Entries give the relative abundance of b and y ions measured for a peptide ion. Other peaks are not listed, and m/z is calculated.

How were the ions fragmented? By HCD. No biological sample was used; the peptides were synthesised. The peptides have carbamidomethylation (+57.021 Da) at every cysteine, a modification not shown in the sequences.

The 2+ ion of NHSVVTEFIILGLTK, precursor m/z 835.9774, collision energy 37
147.113	11	y1
248.160	28	y2
252.109	100	b2
339.141	28	b3
361.245	9	y3
418.266	32	y4
438.210	11	b4
457.722	2	b8++
514.264	2	b9++
531.350	29	y5
537.278	9	b5
638.326	1	b6
644.434	17	y6
757.518	4	y7
767.368	10	b7
904.587	8	y8
914.437	19	b8
1027.521	15	b9
1033.629	5	y9
1134.677	12	y10
1140.605	2	b10
1233.745	12	y11
1332.814	7	y12
1419.846	6	y13

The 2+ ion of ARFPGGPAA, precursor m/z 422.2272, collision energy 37
161.092	1	y2
228.146	5	b2
236.637	1	b4++
258.145	4	y3
265.148	1	b5++
293.658	4	b6++
315.166	1	y4
342.185	3	b7++
375.214	4	b3
469.241	1	y6
472.267	1	b4
529.288	3	b5
586.310	100	b6
683.362	1	b7
754.399	2	b8

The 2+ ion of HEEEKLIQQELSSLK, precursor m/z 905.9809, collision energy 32
147.113	20	y1
260.197	15	y2
267.109	100	b2
347.229	26	y3
396.151	27	b3
434.261	47	y4
525.194	43	b4
547.345	27	y5
568.291	1	b9++
632.812	12	b10++
643.888	1	y11++
653.289	43	b5
676.388	18	y6
689.354	14	b11++
708.409	6	y12++
732.870	6	b12++
766.373	38	b6
772.930	8	y13++
776.386	13	b13++
804.446	25	y7
832.928	8	b14++
837.451	32	y14++
879.457	49	b7
932.505	56	y8
1007.516	20	b8
1045.589	54	y9
1135.574	7	b9
1158.673	47	y10
1264.617	12	b10
1286.768	24	y11
1377.701	10	b11
1415.810	16	y12
1464.733	6	b12
1544.853	26	y13
1551.765	2	b13
1673.896	6	y14

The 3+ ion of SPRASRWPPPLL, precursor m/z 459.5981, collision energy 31
132.102	81	y1
245.186	16	y2
328.185	7	b6++
421.225	9	b7++
469.751	35	b8++
518.278	25	b9++
566.804	36	b10++
623.346	100	b11++

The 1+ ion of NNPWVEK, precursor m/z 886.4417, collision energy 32
147.113	10	y1
229.093	65	b2
276.155	17	y2
326.146	72	b3
375.224	49	y3
512.225	80	b4
561.303	7	y4
611.294	47	b5
658.356	100	y5
740.336	8	b6

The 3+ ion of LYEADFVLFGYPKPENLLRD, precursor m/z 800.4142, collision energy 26
277.155	38	b2
290.146	1	y2
403.230	1	y3
406.197	12	b3
477.234	3	b4
492.777	1	y8++
541.304	5	y9++
592.261	3	b5
622.835	5	y10++
630.357	2	y5
651.346	9	y11++
724.880	13	y12++
739.330	1	b6
781.422	21	y13++
830.956	16	y14++
838.398	2	b7
856.452	8	y7
904.491	18	y15++
951.482	1	b8
962.004	30	y16++
984.547	1	y8
997.523	53	y17++
999.006	7	b17++
1062.044	100	y18++
1081.600	16	y9
1143.576	17	y19++
1155.572	1	b10
1244.663	2	y10
1301.685	6	y11
1448.753	3	y12
1561.837	2	y13

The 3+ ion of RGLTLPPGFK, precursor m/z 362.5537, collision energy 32
147.113	33	y1
214.130	7	b2
224.631	6	y4++
273.158	23	y5++
294.181	27	y2
327.214	23	b3
351.203	25	y3
428.262	90	b4
448.255	100	y4
541.346	38	b5
545.308	54	y5

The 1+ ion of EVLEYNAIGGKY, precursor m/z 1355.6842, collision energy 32
229.118	64	b2
310.176	30	y2
342.202	63	b3
367.198	15	y3
424.219	85	y4
471.245	81	b4
537.303	67	y5
608.340	56	y6
634.308	24	b5
722.383	48	y7
748.351	27	b6
819.388	100	b7
885.446	36	y8
932.472	8	b8
1014.489	17	y9
1127.573	13	y10
1174.610	7	b11

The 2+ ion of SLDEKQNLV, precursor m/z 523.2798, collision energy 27
118.086	17	y1
201.123	51	b2
231.170	11	y2
316.150	13	b3
345.213	1	y3
408.198	22	b7++
423.222	1	y7++
445.193	5	b4
464.740	18	b8++
473.272	3	y4
479.764	3	y8++
573.288	3	b5
601.367	10	y5
701.346	11	b6
730.409	13	y6
815.389	91	b7
845.436	100	y7
928.473	26	b8

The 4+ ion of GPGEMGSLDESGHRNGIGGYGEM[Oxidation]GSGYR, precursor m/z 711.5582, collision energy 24
155.081	51	b2
175.119	12	y1
212.103	31	b3
338.182	4	y2
341.146	68	b4
343.650	43	y6++
395.204	23	y3
408.171	8	y7++
436.682	24	y8++
472.186	28	b5
482.236	20	y4
518.214	17	y9++
527.895	3	b16+++
529.208	5	b6
539.257	100	y5
546.724	4	y10++
565.590	8	b17+++
575.235	8	y11++
576.262	3	y16+++
584.597	3	b18+++
603.604	11	b19+++
624.280	7	y18+++
657.959	20	b20+++
667.294	13	y19+++
676.966	9	b21+++
686.293	57	y6
719.980	41	b22+++
743.331	7	y21+++
768.992	29	b23+++
772.342	12	y22+++
787.999	5	b24+++
791.339	62	b16++
791.349	62	y23+++
795.360	8	y15++
815.335	12	y7
835.029	69	y24+++
836.017	55	b26+++
844.351	12	b9
847.881	9	b17++
863.889	4	y16++
872.357	36	y8
876.392	19	b18++
878.043	10	y25+++
892.400	9	y17++
897.050	72	y26+++
904.903	17	b19++
935.916	6	y18++
986.434	17	b20++
1000.437	5	y19++
1014.945	11	b21++
1057.951	5	y20++
1079.466	15	b22++
1149.463	8	y11

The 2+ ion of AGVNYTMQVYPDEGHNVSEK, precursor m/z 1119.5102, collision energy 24
147.113	2	y1
228.134	2	b3
276.155	2	y2
342.177	5	b4
363.187	12	y3
462.256	2	y4
505.241	7	b5
576.299	6	y5
606.288	8	b6
713.358	3	y6
737.329	9	b7
770.379	8	y7
816.870	1	y14++
865.387	11	b8
867.394	3	y15++
899.422	9	y8
948.925	7	y16++
964.456	31	b9
1005.947	8	y17++
1014.449	4	y9
1046.458	3	b19++
1055.481	3	y18++
1111.501	100	y10
1127.519	19	b10
1274.565	65	y11
1339.599	1	b12
1373.633	21	y12
1468.641	2	b13
1501.692	12	y13
1632.732	13	y14
1733.780	11	y15
1875.833	4	b17

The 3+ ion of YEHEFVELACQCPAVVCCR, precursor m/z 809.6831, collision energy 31
175.119	5	y1
335.150	2	y2
430.172	3	b3
431.207	15	y7++
495.180	15	y3
511.222	5	y8++
524.243	4	b8++
559.215	7	b4
594.249	26	y4
693.317	15	y5
706.283	7	b5
764.354	10	y6
783.821	3	b12++
805.352	11	b6
861.407	100	y7
934.394	18	b7
1021.438	19	y8
1047.478	14	b8
1118.515	18	b9
1132.489	3	y18++
1149.496	6	y9
1278.546	6	b10
1309.527	3	y10

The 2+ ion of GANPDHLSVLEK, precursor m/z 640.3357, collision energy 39
129.066	42	b2
147.113	100	y1
243.109	20	b3
276.155	59	y2
340.162	4	b4
389.239	44	y3
396.685	2	b8++
413.245	32	y7++
446.220	3	b9++
455.188	2	b5
470.759	13	y8++
488.308	15	y4
519.285	32	y9++
575.340	63	y5
592.247	23	b6
688.424	37	y6
705.331	28	b7
792.363	26	b8
825.483	37	y7
891.432	31	b9
940.510	13	y8
1004.516	8	b10
1037.563	25	y9
1133.559	1	b11
1151.605	2	y10